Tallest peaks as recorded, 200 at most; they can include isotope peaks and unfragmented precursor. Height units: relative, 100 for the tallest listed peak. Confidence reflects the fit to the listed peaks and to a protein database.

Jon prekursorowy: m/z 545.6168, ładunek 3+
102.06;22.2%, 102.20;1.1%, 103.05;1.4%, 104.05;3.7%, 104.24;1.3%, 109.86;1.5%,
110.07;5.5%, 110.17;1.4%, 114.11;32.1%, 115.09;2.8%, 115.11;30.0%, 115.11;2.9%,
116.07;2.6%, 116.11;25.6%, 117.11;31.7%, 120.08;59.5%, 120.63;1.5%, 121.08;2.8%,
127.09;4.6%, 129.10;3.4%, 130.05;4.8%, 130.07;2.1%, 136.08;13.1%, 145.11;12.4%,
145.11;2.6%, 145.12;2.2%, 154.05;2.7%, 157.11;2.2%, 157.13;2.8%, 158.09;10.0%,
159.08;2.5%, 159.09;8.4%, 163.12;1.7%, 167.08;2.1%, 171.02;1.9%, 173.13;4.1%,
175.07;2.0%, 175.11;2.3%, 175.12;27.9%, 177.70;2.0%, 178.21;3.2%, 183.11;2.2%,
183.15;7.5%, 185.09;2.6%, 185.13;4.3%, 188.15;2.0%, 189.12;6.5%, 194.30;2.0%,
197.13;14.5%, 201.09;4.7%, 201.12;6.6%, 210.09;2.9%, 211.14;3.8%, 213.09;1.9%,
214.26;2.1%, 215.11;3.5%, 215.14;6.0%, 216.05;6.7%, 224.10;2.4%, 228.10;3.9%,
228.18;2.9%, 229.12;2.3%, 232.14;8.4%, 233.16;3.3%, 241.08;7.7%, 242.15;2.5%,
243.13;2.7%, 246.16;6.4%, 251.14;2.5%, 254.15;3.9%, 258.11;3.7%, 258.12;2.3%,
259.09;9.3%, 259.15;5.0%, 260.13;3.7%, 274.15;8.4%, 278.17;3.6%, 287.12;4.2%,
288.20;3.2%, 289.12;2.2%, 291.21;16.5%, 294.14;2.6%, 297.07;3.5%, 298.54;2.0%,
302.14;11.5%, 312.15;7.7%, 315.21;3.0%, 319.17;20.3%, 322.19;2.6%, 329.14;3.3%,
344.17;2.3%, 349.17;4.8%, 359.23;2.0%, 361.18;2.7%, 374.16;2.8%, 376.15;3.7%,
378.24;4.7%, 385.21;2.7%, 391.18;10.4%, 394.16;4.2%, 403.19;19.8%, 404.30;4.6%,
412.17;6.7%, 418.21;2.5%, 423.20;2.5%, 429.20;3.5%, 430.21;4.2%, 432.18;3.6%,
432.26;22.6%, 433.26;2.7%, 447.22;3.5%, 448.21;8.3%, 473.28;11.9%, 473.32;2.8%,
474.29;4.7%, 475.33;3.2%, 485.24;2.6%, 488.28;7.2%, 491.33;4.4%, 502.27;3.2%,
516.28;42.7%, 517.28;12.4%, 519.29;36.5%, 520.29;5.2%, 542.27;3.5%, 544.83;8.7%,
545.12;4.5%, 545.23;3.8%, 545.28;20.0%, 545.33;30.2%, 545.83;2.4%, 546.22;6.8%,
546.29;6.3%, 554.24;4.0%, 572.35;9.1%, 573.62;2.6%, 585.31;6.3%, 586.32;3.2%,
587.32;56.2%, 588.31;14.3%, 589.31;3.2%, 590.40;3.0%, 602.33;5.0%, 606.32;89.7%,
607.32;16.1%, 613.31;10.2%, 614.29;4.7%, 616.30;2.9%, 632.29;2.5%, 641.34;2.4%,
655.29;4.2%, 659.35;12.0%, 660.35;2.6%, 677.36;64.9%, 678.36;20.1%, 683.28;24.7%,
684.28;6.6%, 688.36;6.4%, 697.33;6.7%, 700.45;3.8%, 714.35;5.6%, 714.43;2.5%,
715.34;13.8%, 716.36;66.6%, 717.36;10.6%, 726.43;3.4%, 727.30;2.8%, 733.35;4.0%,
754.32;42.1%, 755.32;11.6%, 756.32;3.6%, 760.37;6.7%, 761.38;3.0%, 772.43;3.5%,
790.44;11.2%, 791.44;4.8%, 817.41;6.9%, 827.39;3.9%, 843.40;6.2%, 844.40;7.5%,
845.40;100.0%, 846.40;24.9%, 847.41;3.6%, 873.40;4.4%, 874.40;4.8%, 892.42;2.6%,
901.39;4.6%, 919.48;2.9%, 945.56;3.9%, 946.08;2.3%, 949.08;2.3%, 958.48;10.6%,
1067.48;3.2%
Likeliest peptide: [iTRAQ4plex]-EELAEELASSLSGR
Confidence: firm, 99%
Modifications: an iTRAQ 4-plex tag on the N-terminus
Precursor mass error: +0.3 ppm
Intensity explained: 57%
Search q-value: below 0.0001
Protein: Myosin-11 (Myh11, O08638)
Location: 1711-1724
Protein's organism: Mus musculus
Residues the ladder does not order: none
Ions assigned: 102.06 -> immonium E; 114.11 -> reporter; 115.11 -> reporter; 115.11 -> reporter; 116.11 -> reporter; 117.11 -> reporter; 145.11 -> cleaved tag; 157.11 -> y1-H2O; 157.13 -> int LA-CO; 158.09 -> y1-NH3; 159.08 -> int AS; 173.13 -> int SL-CO; 175.07 -> int SS; 175.12 -> y1; 183.11 -> int SL-H2O; 185.13 -> int LA; 201.09 -> int AE; 201.12 -> int SL; 215.11 -> y2-NH3; 215.14 -> int EL-CO; 232.14 -> y2; 241.08 -> int EE-H2O; 243.13 -> int EL; 246.16 -> a1; 251.14 -> y5-H2O(2+); 259.09 -> int EE; 274.15 -> b1; 302.14 -> y3-NH3; 319.17 -> y3; 403.19 -> b2; 432.26 -> y4; 433.26 -> y4 13C; 488.28 -> a3; 502.27 -> y5-NH3; 516.28 -> b3; 519.29 -> y5; 520.29 -> y5 13C; 587.32 -> b4; 588.31 -> y6-H2O; 606.32 -> y6; 607.32 -> y6 13C; 659.35 -> y7-H2O; 660.35 -> y7-H2O 13C; 677.36 -> y7; 678.36 -> y7 13C; 688.36 -> a5; 716.36 -> b5; 717.36 -> b5 13C; 772.43 -> y8-H2O; 790.44 -> y8; 817.41 -> a6; 827.39 -> b6-H2O; 845.40 -> b6; 846.40 -> b6 13C; 847.41 -> b6 13C2; 919.48 -> y9; 958.48 -> b7

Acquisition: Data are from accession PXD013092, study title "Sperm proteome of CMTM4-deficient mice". Species: Mus musculus. Conditions of this sample: material: sperm; itraq mix: Cmtm4 knockout and wild type. The proteins underwent trypsin digestion. Acquired on Q Exactive.